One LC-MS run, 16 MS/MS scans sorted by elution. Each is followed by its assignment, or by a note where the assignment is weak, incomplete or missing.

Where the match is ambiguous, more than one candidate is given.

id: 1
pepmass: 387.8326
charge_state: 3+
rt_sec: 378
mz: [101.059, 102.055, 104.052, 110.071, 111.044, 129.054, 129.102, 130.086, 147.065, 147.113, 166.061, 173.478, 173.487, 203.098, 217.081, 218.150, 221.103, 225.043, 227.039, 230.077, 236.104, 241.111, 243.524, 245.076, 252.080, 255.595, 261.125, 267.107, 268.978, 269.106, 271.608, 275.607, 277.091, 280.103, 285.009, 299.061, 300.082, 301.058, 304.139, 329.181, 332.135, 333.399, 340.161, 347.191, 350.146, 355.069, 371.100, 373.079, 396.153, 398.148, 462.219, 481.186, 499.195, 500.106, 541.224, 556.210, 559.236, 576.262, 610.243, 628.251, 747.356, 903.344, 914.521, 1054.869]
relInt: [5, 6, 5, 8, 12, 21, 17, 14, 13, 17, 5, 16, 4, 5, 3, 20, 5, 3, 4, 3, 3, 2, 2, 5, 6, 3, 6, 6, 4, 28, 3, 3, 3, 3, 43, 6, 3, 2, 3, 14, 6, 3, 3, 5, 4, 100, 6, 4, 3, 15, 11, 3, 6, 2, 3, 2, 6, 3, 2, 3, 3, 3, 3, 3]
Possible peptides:
1. MHETSNDEAK 99%
Protein: XRE family transcriptional regulator (K1I37_05560, T0CJR0); Position in protein: 1-10; Precursor neutral mass: 1160.476 Da
Labelled peaks: 102.055: imm(E), 104.052: imm(M), 110.071: imm(H), 129.102: y1-H2O, 130.086: y1-NH3, 147.113: y1, 218.150: y2, 241.111: a2, 269.106: b2, 329.181: y3-H2O, 347.191: y3, 398.148: b3, 462.219: y4, 481.186: b4-H2O, 499.195: b4, 559.236: y5-NH3, 576.262: y5

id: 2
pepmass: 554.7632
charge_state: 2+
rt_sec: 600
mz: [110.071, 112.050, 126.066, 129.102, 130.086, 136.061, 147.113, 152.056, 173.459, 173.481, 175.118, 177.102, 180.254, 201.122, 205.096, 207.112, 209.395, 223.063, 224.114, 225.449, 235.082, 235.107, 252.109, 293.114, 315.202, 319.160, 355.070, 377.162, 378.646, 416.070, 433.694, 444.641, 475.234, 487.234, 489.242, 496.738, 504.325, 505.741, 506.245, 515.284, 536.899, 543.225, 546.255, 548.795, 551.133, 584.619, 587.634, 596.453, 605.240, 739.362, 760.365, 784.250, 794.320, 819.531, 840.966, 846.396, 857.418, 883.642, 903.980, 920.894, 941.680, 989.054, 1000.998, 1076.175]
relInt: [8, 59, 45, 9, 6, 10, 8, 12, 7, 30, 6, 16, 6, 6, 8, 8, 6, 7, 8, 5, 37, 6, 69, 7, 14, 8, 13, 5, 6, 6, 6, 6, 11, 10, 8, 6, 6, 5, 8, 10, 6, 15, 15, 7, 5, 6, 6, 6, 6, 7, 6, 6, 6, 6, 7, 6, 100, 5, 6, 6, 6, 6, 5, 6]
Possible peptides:
1. NHPGEVC[Carbamidomethyl]PAK 99%
Protein: Alkyl hydroperoxide reductase C (ahpC, T0CIG8); Position in protein: 160-169; Precursor neutral mass: 1107.512 Da
Labelled peaks: 110.071: imm(H), 129.102: y1-H2O, 130.086: y1-NH3, 147.113: y1, 201.122: y2-NH3, 224.114: a2, 235.082: b2-NH3, 252.109: b2, 315.202: y3, 475.234: y4, 543.225: int(PGEVC[Carbamidomethyl]), 546.255: p-NH3++, 760.365: y7, 794.320: b7, 857.418: y8

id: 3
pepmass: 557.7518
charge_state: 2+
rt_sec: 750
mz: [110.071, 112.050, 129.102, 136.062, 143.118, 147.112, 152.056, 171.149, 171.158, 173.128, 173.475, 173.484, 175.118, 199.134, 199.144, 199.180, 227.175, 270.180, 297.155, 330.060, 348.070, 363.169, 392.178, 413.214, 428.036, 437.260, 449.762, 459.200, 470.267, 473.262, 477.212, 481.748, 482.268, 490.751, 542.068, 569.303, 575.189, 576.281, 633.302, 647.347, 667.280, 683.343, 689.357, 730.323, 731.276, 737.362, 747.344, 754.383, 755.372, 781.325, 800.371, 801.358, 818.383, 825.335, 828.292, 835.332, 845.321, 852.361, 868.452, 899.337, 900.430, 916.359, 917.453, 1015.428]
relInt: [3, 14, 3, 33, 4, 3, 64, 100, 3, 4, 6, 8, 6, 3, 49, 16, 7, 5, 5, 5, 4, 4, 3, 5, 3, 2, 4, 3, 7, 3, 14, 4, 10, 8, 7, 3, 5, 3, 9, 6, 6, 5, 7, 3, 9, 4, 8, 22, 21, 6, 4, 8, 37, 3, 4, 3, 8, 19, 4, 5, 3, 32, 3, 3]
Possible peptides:
1. VVANGVNS[Phospho]M[Oxidation]K 99%
Protein: Fe-S cluster assembly ATPase SufC (sufC, T0BKY3); Position in protein: 185-194; Precursor neutral mass: 1113.489 Da
Labelled peaks: 129.102: y1-H2O, 147.112: y1, 171.149: a2, 199.144: b2, 270.180: b3, 363.169: y3-H3PO4, 477.212: y4-H3PO4, 575.189: y4, 576.281: y5-H3PO4, 633.302: y6-H3PO4, 667.280: y6-CH4SO, 731.276: y6, 747.344: y7-H3PO4, 781.325: y7-CH4SO, 818.383: y8-H3PO4, 828.292: y7-NH3, 845.321: y7, 852.361: y8-CH4SO, 899.337: y8-NH3, 916.359: y8, 917.453: y9-H3PO4, 1015.428: y9

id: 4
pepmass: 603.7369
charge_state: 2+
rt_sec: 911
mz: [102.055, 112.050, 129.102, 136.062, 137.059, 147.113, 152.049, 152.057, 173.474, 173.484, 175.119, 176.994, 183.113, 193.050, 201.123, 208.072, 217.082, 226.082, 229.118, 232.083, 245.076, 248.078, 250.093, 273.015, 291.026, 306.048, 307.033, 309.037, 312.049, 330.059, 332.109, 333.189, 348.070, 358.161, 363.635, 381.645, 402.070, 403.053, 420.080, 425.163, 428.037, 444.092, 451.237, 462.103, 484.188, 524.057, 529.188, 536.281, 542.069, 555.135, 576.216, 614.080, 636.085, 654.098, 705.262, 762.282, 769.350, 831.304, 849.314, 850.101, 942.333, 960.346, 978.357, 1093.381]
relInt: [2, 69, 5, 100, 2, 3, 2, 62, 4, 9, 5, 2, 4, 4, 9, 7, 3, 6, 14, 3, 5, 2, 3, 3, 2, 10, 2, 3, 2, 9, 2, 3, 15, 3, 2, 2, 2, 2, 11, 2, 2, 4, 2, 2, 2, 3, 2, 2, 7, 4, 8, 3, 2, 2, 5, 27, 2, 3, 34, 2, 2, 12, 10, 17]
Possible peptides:
1. LDESGEY[Phospho]SAR 99%
Protein: Ribosome-binding factor A (rbfA, T0D3S1); Position in protein: 94-103; Precursor neutral mass: 1205.459 Da
Labelled peaks: 102.055: imm(E), 175.119: y1, 201.123: a2, 229.118: b2, 332.109: int(DES), 333.189: y3, 358.161: b3, 381.645: y6++, 425.163: y7++, 576.216: y4, 705.262: y5, 762.282: y6, 831.304: y7-H2O, 849.314: y7, 960.346: y8-H2O, 978.357: y8, 1093.381: y9

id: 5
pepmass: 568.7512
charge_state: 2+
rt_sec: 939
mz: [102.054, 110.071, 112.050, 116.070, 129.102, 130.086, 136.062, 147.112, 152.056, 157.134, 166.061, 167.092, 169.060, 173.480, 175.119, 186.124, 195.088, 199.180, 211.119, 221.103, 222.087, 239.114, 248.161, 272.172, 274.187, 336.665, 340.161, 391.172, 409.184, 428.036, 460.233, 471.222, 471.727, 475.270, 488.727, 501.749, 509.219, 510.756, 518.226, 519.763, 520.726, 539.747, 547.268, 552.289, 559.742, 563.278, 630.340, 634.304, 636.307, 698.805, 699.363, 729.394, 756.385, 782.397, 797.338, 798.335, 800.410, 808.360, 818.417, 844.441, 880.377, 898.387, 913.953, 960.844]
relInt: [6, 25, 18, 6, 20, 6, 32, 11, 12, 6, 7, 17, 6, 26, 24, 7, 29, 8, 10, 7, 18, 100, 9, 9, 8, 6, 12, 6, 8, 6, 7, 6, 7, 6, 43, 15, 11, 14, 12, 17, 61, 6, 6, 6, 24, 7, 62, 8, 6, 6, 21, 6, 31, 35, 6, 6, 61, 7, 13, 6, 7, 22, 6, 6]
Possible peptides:
1. THTS[Phospho]PMQVR 99%
Protein: Phenylalanine--tRNA ligase alpha subunit (pheS, A0A9E6ZPP1); Position in protein: 169-177; Precursor neutral mass: 1135.488 Da
Labelled peaks: 110.071: imm(H), 175.119: y1, 211.119: a2, 221.103: b2-H2O, 239.114: b2, 274.187: y2, 340.161: b3, 409.184: b4-H3PO4, 509.219: y8-H2O++, 518.226: y8++, 519.763: p-H3PO4++, 559.742: p-H2O++, 630.340: y5, 699.363: y6-H3PO4, 797.338: y6, 798.335: y6 isotope, 800.410: y7-H3PO4, 880.377: y7-H2O, 898.387: y7

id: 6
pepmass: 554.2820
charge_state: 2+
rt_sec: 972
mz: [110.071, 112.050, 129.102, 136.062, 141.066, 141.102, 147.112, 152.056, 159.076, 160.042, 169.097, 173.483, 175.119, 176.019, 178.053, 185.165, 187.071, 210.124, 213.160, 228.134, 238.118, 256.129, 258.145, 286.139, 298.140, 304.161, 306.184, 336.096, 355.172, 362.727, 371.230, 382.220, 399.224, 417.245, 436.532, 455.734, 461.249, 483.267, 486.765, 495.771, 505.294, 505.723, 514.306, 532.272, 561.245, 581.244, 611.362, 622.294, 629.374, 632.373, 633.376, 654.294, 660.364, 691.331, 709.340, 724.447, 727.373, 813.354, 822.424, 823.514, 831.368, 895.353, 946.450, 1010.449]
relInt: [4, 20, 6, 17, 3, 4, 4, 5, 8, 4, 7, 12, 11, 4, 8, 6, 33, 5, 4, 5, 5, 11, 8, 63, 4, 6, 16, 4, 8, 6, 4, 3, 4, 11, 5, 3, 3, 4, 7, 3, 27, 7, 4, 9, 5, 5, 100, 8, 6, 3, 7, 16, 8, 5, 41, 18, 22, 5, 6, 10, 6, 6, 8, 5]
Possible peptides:
1. GEVLPQRT[Phospho]K 99%
Protein: Small ribosomal subunit protein uS3 (rpsC, T0BPA8); Position in protein: 205-213; Precursor neutral mass: 1106.549 Da
Labelled peaks: 129.102: y1-H2O, 147.112: y1, 159.076: a2, 185.165: int(VL-CO), 187.071: b2, 213.160: int(VL), 258.145: a3, 286.139: b3, 306.184: y5-H3PO4++, 355.172: y5++, 362.727: y6-H3PO4++, 371.230: a4, 382.220: int(PQR), 399.224: b4, 461.249: y7++, 505.294: p-H3PO4++, 514.306: y4-H3PO4, 611.362: y5-H3PO4, 691.331: y5-H2O, 709.340: y5, 724.447: y6-H3PO4, 822.424: y6, 823.514: y7-H3PO4

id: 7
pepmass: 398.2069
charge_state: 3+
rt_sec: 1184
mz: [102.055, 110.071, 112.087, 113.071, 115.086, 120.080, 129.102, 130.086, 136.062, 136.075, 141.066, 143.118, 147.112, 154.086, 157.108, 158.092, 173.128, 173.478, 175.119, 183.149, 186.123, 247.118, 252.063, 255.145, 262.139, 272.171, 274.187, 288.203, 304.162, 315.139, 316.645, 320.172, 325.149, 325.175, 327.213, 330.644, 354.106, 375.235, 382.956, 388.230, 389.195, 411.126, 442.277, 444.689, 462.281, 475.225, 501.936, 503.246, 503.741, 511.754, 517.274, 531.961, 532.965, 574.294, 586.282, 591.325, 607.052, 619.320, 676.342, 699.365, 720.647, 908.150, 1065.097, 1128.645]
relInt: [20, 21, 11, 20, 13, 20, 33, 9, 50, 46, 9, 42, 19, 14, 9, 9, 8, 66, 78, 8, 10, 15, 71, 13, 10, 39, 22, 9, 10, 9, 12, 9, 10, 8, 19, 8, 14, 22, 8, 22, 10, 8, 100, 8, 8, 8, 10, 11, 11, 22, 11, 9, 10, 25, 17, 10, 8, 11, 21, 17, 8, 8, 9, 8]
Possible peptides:
1. GIRYEGENVR 99%
Protein: Large ribosomal subunit protein uL6 (rplF, T0BYL6); Position in protein: 161-170; Precursor neutral mass: 1191.599 Da
Labelled peaks: 102.055: imm(E), 112.087: imm(R-NH3), 136.075: imm(Y), 143.118: a2, 157.108: y1-H2O, 158.092: y1-NH3, 175.119: y1, 274.187: y2, 327.213: b3, 388.230: y3, 511.754: y8++, 517.274: y4, 574.294: y5, 591.325: a5, 619.320: b5, 676.342: b6

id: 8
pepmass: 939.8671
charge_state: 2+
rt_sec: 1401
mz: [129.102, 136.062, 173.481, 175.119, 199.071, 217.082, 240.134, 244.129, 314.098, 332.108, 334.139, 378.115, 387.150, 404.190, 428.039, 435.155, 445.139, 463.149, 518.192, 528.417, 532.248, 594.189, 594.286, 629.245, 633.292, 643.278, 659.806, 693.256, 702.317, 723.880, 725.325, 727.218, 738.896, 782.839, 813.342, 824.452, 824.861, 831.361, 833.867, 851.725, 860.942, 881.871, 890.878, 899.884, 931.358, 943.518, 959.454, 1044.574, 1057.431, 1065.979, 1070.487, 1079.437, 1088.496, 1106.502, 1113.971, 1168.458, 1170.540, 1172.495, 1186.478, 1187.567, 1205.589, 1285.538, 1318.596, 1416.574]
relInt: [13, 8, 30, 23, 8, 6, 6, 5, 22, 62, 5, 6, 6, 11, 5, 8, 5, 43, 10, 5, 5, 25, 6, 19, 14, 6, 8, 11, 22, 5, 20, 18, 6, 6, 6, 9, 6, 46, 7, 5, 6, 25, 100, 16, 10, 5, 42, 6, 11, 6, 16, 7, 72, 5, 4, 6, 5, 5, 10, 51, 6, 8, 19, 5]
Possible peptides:
1. DTDMMVEKES[Phospho]TQNDR 95%
Protein: DNA-directed RNA polymerase subunit alpha (rpoA, T0D886); Position in protein: 231-245; Precursor neutral mass: 1877.720 Da
Labelled peaks: 175.119: y1, 199.071: b2-H2O, 217.082: b2, 314.098: b3-H2O, 332.108: b3, 378.115: int(DMM), 404.190: y3, 435.155: a4, 445.139: b4-H2O, 463.149: b4, 532.248: y4, 594.189: b5, 594.286: y10-H3PO4++, 633.292: y5, 643.278: y10++, 659.806: y11-H3PO4++, 693.256: b6, 702.317: y6-H3PO4, 725.325: y12-H3PO4++, 782.839: y13-H3PO4++, 831.361: y7-H3PO4, 890.878: p-H3PO4++, 931.358: p-NH3++, 959.454: y8-H3PO4, 1057.431: y8, 1079.437: b9, 1088.496: y9-H3PO4, 1168.458: y9-H2O, 1186.478: y9, 1187.567: y10-H3PO4, 1285.538: y10, 1318.596: y11-H3PO4, 1416.574: y11

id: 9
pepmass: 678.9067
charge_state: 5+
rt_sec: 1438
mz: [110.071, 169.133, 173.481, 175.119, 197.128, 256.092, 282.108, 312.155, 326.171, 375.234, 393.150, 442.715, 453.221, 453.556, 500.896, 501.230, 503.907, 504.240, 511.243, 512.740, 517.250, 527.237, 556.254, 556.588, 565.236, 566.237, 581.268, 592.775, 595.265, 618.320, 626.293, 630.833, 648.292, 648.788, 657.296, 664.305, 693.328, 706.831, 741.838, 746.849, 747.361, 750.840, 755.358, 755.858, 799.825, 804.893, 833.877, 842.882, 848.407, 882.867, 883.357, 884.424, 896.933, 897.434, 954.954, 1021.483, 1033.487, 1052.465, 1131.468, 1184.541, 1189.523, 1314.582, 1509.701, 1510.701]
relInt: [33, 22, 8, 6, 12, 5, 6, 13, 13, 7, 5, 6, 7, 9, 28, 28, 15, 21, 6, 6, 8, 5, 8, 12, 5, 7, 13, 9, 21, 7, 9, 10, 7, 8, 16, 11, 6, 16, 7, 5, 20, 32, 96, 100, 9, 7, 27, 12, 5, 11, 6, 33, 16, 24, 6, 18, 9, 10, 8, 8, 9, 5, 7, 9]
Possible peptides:
1. S[Phospho]DAHTAVHGGHHPVDPSVPVEYHHEENSLR 90%
2. SDAHT[Phospho]AVHGGHHPVDPSVPVEYHHEENSLR 5%
Protein: Quinol oxidase subunit 3 (qoxC, T0BQQ4); Position in protein: 2-31; Precursor neutral mass: 3389.497 Da
Labelled peaks, assuming the first: 110.071: imm(H), 169.133: int(PV-CO), 175.119: y1, 197.128: int(PV), 256.092: b3-H3PO4, 312.155: int(PVD), 326.171: int(PVE), 375.234: y3, 393.150: b4-H3PO4, 442.715: y7++, 503.907: y12+++, 504.240: y12+++ isotope, 511.243: y8++, 565.236: b6-H3PO4, 592.775: y9++, 595.265: b12-H3PO4++, 618.320: y5, 626.293: int(PVEYH), 648.292: y10-H2O++, 648.788: y10-NH3++, 657.296: y10++, 664.305: b7-H3PO4, 693.328: b14-H3PO4++, 706.831: y11++, 746.849: y12-NH3++, 747.361: y6, 750.840: b15-H3PO4++, 755.358: y12++, 755.858: y12++ isotope, 799.825: b15++, 804.893: y13++, 842.882: b17-H3PO4++, 848.407: y14++, 882.867: b17-H2O++, 884.424: y7, 896.933: y15++, 897.434: y15++ isotope, 1021.483: y8, 1052.465: b11-H3PO4, 1184.541: y9, 1189.523: b12-H3PO4, 1509.701: y12, 1510.701: y27-NH3++

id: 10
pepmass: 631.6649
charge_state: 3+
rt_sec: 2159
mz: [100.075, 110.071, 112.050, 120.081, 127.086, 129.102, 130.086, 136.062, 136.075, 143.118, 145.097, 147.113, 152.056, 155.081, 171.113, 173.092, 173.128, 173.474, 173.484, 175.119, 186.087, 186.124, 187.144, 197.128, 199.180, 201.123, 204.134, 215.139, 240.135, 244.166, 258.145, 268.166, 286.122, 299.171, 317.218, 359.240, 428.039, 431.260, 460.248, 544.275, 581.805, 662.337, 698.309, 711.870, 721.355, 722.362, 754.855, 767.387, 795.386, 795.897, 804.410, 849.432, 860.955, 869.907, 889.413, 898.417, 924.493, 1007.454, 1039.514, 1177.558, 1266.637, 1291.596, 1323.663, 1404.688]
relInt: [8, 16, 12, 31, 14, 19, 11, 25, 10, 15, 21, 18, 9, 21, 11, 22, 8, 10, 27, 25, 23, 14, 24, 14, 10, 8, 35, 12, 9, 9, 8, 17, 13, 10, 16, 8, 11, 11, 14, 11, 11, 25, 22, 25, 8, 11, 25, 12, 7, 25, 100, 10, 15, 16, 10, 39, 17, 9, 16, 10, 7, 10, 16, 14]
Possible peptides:
1. ATIGQVGNLDHENINIGK 99%
Protein: Large ribosomal subunit protein uL2 (rplB, T0BZT5); Position in protein: 190-207; Precursor neutral mass: 1891.973 Da
Labelled peaks: 110.071: imm(H), 129.102: y1-H2O, 130.086: y1-NH3, 143.118: int(IG-CO), 145.097: a2, 147.113: y1, 155.081: b2-H2O, 171.113: int(IG), 173.092: b2, 186.087: int(GQ), 186.124: y2-H2O, 187.144: int(TI-CO), 197.128: int(TI-H2O), 204.134: y2, 215.139: int(TI), 268.166: b3-H2O, 299.171: int(IGQ), 317.218: y3, 431.260: y4, 662.337: y12++, 711.870: y13++, 767.387: y14-NH3++, 795.897: y15-NH3++, 804.410: y15++, 860.955: y16++, 924.493: y8, 1039.514: y9, 1266.637: y11, 1323.663: y12

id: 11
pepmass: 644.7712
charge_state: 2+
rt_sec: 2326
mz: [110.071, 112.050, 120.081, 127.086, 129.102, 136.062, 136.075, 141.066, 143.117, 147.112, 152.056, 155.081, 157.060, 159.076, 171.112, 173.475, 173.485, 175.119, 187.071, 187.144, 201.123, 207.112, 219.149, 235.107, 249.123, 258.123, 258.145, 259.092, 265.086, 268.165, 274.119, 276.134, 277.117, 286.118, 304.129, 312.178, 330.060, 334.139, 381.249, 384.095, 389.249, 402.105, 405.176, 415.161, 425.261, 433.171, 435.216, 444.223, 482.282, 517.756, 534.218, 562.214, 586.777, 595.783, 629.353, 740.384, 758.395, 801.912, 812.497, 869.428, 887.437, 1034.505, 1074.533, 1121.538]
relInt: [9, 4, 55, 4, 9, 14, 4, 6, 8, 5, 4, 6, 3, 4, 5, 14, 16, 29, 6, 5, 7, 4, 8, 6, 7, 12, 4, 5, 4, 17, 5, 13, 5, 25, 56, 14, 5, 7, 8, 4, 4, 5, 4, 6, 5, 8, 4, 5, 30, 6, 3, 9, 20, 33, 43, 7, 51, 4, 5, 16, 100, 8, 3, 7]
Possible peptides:
1. S[Phospho]SFEEFGLHR 85%
2. SS[Phospho]FEEFGLHR 10%
Protein: ATP-dependent RNA helicase CshA (K1I37_10415, T0BQA3); Position in protein: 2-11; Precursor neutral mass: 1287.528 Da
Labelled peaks, assuming the first: 110.071: imm(H), 120.081: imm(F), 143.117: int(GL-CO), 157.060: b2-H3PO4, 171.112: int(GL), 175.119: y1, 207.112: int(SF-CO), 235.107: int(SF), 249.123: int(FE-CO), 259.092: int(EE), 277.117: int(FE), 304.129: b3-H3PO4, 312.178: y2, 334.139: int(EFG), 384.095: b3-H2O, 402.105: b3, 425.261: y3, 433.171: b4-H3PO4, 435.216: y7-H2O++, 444.223: y7++, 482.282: y4, 517.756: y8++, 562.214: b5-H3PO4, 595.783: p-H3PO4++, 629.353: y5, 740.384: y6-H2O, 758.395: y6, 869.428: y7-H2O, 887.437: y7, 1034.505: y8, 1121.538: y9

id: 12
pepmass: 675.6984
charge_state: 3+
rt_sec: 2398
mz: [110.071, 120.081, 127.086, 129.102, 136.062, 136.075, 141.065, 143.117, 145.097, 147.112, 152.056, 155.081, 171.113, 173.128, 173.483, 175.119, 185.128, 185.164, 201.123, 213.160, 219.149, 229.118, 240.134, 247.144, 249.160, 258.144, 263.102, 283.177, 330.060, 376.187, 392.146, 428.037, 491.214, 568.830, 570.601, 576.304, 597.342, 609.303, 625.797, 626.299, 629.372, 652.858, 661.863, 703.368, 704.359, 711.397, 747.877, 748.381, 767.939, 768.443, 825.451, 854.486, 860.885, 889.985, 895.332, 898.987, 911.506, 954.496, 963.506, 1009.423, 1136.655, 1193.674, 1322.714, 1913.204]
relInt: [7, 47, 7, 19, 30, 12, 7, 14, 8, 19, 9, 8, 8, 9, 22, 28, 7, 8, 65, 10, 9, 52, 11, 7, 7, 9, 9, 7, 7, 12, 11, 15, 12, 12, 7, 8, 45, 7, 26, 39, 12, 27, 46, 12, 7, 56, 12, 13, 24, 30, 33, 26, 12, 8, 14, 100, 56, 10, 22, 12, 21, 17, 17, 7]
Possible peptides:
1. VEFDIVEGPKGPQAANVVR 99%
Protein: Cold-shock protein (K1I37_16790, T0BTI2); Position in protein: 47-65; Precursor neutral mass: 2024.073 Da
Labelled peaks: 120.081: imm(F), 127.086: int(GP-CO), 155.081: int(GP), 175.119: y1, 185.164: int(IV-CO), 201.123: a2, 213.160: int(IV), 229.118: b2, 263.102: int(FD), 283.177: int(GPK), 376.187: b3, 392.146: int(EFD), 491.214: b4, 568.830: y11++, 597.342: y12++, 629.372: y6, 652.858: y13-H2O++, 661.863: y13++, 703.368: b6, 711.397: y14++, 767.939: y15++, 768.443: y15++ isotope, 825.451: y16++, 854.486: y8, 889.985: y17-H2O++, 898.987: y17++, 911.506: y9, 954.496: y18-H2O++, 963.506: y18++, 1136.655: y11, 1193.674: y12, 1322.714: y13

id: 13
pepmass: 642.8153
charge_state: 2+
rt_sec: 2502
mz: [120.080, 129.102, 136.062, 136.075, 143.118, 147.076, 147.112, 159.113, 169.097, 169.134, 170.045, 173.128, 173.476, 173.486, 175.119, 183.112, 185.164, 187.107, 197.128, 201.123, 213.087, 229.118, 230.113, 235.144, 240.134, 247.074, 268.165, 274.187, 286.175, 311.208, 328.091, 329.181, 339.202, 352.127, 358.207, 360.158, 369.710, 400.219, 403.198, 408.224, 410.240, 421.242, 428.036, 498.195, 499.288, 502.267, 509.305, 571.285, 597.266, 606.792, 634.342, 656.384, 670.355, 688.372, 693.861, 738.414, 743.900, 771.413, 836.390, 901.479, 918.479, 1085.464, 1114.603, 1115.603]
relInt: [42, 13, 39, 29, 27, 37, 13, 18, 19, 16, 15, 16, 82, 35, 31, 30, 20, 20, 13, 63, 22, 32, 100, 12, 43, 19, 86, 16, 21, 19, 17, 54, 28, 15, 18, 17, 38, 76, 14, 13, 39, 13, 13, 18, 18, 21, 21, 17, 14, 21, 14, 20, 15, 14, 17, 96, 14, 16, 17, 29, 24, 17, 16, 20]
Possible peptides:
1. VSVYPAAVAVT[Phospho]Q 99%
Protein: Large ribosomal subunit protein bL27 (rpmA, T0DHG0); Position in protein: 87-98; Precursor neutral mass: 1283.616 Da
Labelled peaks: 136.075: imm(Y), 147.076: y1, 159.113: a2, 169.097: b2-H2O, 187.107: b2, 230.113: y2-H3PO4, 240.134: int(PAA), 268.165: b3-H2O, 286.175: b3, 328.091: y2, 329.181: y3-H3PO4, 339.202: int(PAAV), 352.127: int(AVT[Phospho]), 400.219: y4-H3PO4, 403.198: int(YPAA), 410.240: int(PAAVA), 498.195: y4, 499.288: y5-H3PO4, 509.305: int(PAAVAV), 597.266: y5, 670.355: b7-H2O, 688.372: b7, 738.414: y8-H3PO4, 836.390: y8, 901.479: y9-H3PO4

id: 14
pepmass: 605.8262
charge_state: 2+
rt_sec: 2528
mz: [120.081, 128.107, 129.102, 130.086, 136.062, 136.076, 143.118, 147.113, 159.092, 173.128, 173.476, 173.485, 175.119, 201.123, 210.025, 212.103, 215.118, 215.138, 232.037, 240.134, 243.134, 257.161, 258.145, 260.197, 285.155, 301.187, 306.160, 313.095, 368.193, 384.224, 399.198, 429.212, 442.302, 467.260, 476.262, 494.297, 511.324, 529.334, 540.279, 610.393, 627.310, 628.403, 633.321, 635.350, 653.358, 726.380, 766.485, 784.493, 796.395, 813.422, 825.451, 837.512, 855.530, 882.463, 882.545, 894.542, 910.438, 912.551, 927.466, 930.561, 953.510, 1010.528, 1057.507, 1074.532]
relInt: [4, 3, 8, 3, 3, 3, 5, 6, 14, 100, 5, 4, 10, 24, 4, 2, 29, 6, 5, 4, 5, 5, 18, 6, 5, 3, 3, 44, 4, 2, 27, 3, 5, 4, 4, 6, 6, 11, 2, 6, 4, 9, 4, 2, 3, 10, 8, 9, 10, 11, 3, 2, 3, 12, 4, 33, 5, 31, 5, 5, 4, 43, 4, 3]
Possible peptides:
1. TVGAGVVSS[Phospho]IIK 95%
Protein: Elongation factor Tu (tuf, T0D867); Position in protein: 384-395; Precursor neutral mass: 1209.638 Da
Labelled peaks: 129.102: y1-H2O, 130.086: y1-NH3, 147.113: y1, 173.128: a2, 201.123: b2, 240.134: b3-H2O, 258.145: b3, 260.197: y2, 285.155: int(VGAG), 368.193: b5-H2O, 442.302: y4-H3PO4, 467.260: b6-H2O, 529.334: y5-H3PO4, 540.279: y4, 627.310: y5, 628.403: y6-H3PO4, 653.358: b8-H2O, 726.380: y6, 784.493: y8-H3PO4, 825.451: y7, 855.530: y9-H3PO4, 882.463: y8, 912.551: y10-H3PO4, 953.510: y9, 1010.528: y10

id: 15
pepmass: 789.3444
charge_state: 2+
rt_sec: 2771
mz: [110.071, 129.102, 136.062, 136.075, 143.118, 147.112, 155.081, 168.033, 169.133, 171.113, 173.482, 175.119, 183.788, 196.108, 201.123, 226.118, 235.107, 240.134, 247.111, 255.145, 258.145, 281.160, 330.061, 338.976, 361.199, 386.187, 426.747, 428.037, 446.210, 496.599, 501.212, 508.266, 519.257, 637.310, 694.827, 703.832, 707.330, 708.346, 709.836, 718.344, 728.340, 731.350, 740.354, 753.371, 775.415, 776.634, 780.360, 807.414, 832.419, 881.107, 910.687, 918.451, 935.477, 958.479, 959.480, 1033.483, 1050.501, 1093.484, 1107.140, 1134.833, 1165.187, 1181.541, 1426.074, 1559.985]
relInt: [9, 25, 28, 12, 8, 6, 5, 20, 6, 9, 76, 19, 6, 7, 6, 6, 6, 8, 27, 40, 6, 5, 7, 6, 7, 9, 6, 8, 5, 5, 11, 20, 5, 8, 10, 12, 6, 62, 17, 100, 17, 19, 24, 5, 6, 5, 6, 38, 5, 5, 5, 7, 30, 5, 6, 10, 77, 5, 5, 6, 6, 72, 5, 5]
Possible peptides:
1. T[Phospho]SKMDQVAEFWR 50%
2. TS[Phospho]KMDQVAEFWR 45%
Protein: VOC family protein (K1I37_13210, T0BYN9); Position in protein: 89-100; Precursor neutral mass: 1576.674 Da
Labelled peaks, assuming the first: 175.119: y1, 361.199: y2, 508.266: y3, 637.310: y4, 708.346: y5, 740.354: p-H3PO4++, 807.414: y6, 918.451: y7-NH3, 935.477: y7, 1033.483: y8-NH3, 1050.501: y8, 1181.541: y9

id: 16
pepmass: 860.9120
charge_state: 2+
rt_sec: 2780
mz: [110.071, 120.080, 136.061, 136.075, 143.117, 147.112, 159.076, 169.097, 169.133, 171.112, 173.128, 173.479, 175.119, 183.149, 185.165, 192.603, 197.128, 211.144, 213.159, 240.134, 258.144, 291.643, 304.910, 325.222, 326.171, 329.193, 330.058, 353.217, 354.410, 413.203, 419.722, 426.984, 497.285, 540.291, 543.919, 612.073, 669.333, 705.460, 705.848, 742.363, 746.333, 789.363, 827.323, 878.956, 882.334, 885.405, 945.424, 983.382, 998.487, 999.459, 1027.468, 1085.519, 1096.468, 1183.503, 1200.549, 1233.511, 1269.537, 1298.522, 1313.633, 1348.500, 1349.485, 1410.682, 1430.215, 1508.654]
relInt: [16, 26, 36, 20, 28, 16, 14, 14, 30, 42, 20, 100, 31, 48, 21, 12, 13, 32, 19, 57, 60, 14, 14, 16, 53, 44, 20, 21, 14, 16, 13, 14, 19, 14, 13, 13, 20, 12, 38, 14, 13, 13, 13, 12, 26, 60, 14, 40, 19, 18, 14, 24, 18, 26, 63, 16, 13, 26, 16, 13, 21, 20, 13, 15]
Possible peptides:
1. VLPLDSLTDEQT[Phospho]GPR 99%
Protein: ATP synthase gamma chain (atpG, T0BXQ0); Position in protein: 187-201; Precursor neutral mass: 1719.809 Da
Labelled peaks: 175.119: y1, 185.165: a2, 213.159: b2, 326.171: int(PLD), 329.193: y3, 413.203: int(PLDS), 540.291: y5-H3PO4, 669.333: y6-H3PO4, 705.848: y13-H3PO4++, 882.334: y7, 885.405: y8-H3PO4, 983.382: y8, 998.487: y9-H3PO4, 1085.519: y10-H3PO4, 1096.468: y9, 1183.503: y10, 1200.549: y11-H3PO4, 1298.522: y11, 1313.633: y12-H3PO4, 1410.682: y13-H3PO4, 1508.654: y13

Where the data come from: This one is from Alicyclobacillus acidoterrestris. The study asks how the juice-spoilage bacterium Alicyclobacillus acidoterrestris responds to acid stress at the level of protein phosphorylation. Log-phase cells were moved into medium at pH 2.0, 2.5, 3.0 or 4.0 (control) for 20 or 60 minutes and analysed by quantitative phosphoproteomics. Sample conditions: material: cells; medium: AAM medium. Proteins were proteolysed with trypsin. Fragmentation: HCD; instrument: Q Exactive HF.